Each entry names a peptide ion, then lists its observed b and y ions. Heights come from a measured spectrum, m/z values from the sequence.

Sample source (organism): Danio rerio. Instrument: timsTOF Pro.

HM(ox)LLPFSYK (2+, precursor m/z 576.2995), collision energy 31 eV
285.102|0.37 b2
310.176|1.00 y2
397.208|0.45 y3
398.186|0.38 b3
511.270|0.73 b4
544.277|0.34 y4
608.323|0.08 b5
641.329|0.44 y5
754.413|0.11 y6
755.391|0.08 b6
842.423|0.08 b7
867.497|0.44 y7
1005.486|0.16 b8
1014.533|0.21 y8

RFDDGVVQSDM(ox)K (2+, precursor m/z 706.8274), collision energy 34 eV
294.148|1.00 y2
304.177|0.12 b2
409.175|0.44 y3
419.204|0.70 b3
496.207|0.59 y4
534.231|0.82 b4
591.252|0.37 b5
624.266|0.64 y5
690.321|0.65 b6
723.334|0.76 y6
789.389|0.85 b7
879.424|0.44 y8
917.448|0.39 b8
994.451|0.23 y9
1004.480|0.09 b9
1109.478|0.08 y10
1119.506|0.51 b10
1266.542|0.09 b11

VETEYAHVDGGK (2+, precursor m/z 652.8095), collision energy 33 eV
229.118|0.82 b2
330.166|0.90 b3
376.183|0.90 y4
459.209|0.46 b4
475.251|0.48 y5
612.310|1.00 y6
622.272|0.86 b5
683.347|0.18 y7
846.410|0.76 y8
975.453|0.22 y9
1076.501|0.18 y10
1205.543|0.18 y11

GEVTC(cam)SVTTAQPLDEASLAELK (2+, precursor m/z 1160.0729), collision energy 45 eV
260.197|0.53 y2
286.140|0.45 b3
387.187|0.47 b4
389.239|0.74 y3
460.277|0.87 y4
547.218|0.46 b5
573.361|0.46 y5
634.250|0.49 b6
660.393|0.67 y6
731.430|0.45 y7
733.319|0.91 b7
834.366|0.57 b8
860.472|0.25 y8
935.414|0.24 b9
975.499|0.33 y9
1006.451|0.40 b10
1134.510|0.60 b11
1185.636|1.00 y11
1313.695|0.39 y12
1344.646|0.11 b13
1384.732|0.09 y13
1459.673|0.11 b14
1485.780|0.21 y14
1586.827|0.13 y15
1588.716|0.22 b15

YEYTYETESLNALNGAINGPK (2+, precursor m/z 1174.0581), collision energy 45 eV
244.166|0.48 y2
293.113|0.42 b2
301.187|0.51 y3
415.230|0.50 y4
456.177|0.62 b3
528.314|0.53 y5
557.224|0.64 b4
599.351|0.53 y6
656.373|0.52 y7
720.288|0.39 b5
770.416|1.00 y8
849.330|0.33 b6
883.500|0.33 y9
950.378|0.19 b7
954.537|0.58 y10
1068.580|0.43 y11
1079.420|0.14 b8
1166.452|0.58 b9
1181.664|0.53 y12
1268.696|0.19 y13
1279.536|0.20 b10
1393.579|0.36 b11
1397.738|0.27 y14
1498.786|0.33 y15
1627.829|0.19 y16

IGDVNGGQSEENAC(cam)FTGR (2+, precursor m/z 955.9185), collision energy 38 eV
286.140|0.12 b3
333.188|0.08 y3
385.208|0.09 b4
480.257|0.27 y4
499.251|0.12 b5
556.273|0.14 b6
613.294|0.19 b7
640.287|0.11 y5
711.324|0.18 y6
741.353|0.18 b8
825.367|0.18 y7
957.427|1.00 b10
1083.452|0.14 y9
1086.470|0.04 b11
1170.484|0.10 y10
1271.550|0.19 b13

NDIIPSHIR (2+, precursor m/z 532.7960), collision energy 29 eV
230.077|0.37 b2
343.161|0.55 b3
456.245|0.20 b4
512.294|0.55 y4
609.347|0.50 y5
722.431|0.29 y6
777.389|0.06 b7
835.515|0.02 y7
890.473|0.14 b8
950.542|1.00 y8

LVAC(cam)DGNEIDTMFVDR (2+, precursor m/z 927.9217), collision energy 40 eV
213.160|0.59 b2
290.146|0.36 y2
389.214|1.00 y3
444.228|0.15 b4
536.283|0.58 y4
559.254|0.36 b5
667.323|0.65 y5
730.319|0.29 b7
768.371|0.71 y6
859.361|0.14 b8
883.398|0.41 y7
972.445|0.52 b9
996.482|0.32 y8
1188.520|0.55 b11
1411.616|0.32 y12

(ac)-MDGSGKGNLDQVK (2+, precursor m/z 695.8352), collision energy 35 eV
246.181|0.64 y2
289.085|0.33 b2
346.107|0.53 b3
374.240|0.76 y3
433.139|0.17 b4
489.267|0.87 y4
602.351|0.41 y5
618.255|0.51 b6
675.277|0.28 b7
716.394|0.13 y6
773.415|1.00 y7
789.320|0.41 b8
901.510|0.27 y8
902.404|0.64 b9
958.532|0.44 y9
1017.431|0.28 b10
1045.564|0.67 y10
1102.585|0.23 y11
1145.489|0.12 b11
1217.612|0.24 y12

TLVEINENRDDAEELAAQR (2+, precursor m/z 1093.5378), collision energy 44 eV
374.215|0.21 y3
443.250|0.74 b4
445.252|0.65 y4
556.334|0.51 b5
558.336|0.21 y5
670.377|0.63 b6
687.378|0.26 y6
799.420|0.23 b7
816.421|0.81 y7
887.458|0.53 y8
1069.564|1.00 b9
1299.618|0.56 b11

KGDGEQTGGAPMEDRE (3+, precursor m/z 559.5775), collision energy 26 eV
304.162|0.24 y2
358.664|0.22 b7^2+
387.175|0.28 b8^2+
388.666|0.49 y6^2+
415.686|0.37 b9^2+
419.188|0.32 y3
424.184|0.34 y7^2+
487.215|0.24 b5
499.731|0.29 b11^2+
548.231|0.35 y4
565.251|0.19 b12^2+
595.759|0.32 y11^2+
615.273|0.19 b6
660.280|0.08 y12^2+
679.272|0.45 y5
716.321|0.13 b7
773.342|0.26 b8
776.324|1.00 y6
830.364|0.22 b9
847.361|0.57 y7
901.401|0.63 b10
904.383|0.14 y8
961.404|0.07 y9

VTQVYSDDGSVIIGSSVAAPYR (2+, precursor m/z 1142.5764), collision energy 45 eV
329.182|0.39 b3
428.250|0.48 b4
435.235|1.00 y3
506.272|0.73 y4
577.309|0.84 y5
591.314|0.49 b5
676.378|0.75 y6
678.346|0.73 b6
763.410|0.13 y7
793.373|0.73 b7
850.442|0.33 y8
907.463|0.67 y9
908.400|0.82 b8
965.421|0.51 b9
1020.547|0.78 y10
1052.453|0.43 b10
1133.631|0.52 y11
1151.521|0.30 b11
1264.606|0.13 b12
1606.807|0.13 y16

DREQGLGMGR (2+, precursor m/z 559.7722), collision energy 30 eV
272.135|0.17 b2
363.181|0.08 y3
401.178|0.27 b3
420.202|1.00 y4
529.237|0.36 b4
533.286|0.07 y5
586.258|0.06 b5
590.308|0.55 y6
699.342|0.24 b6
718.366|0.55 y7
756.363|0.53 b7
847.409|0.28 y8
887.404|0.26 b8
944.425|0.08 b9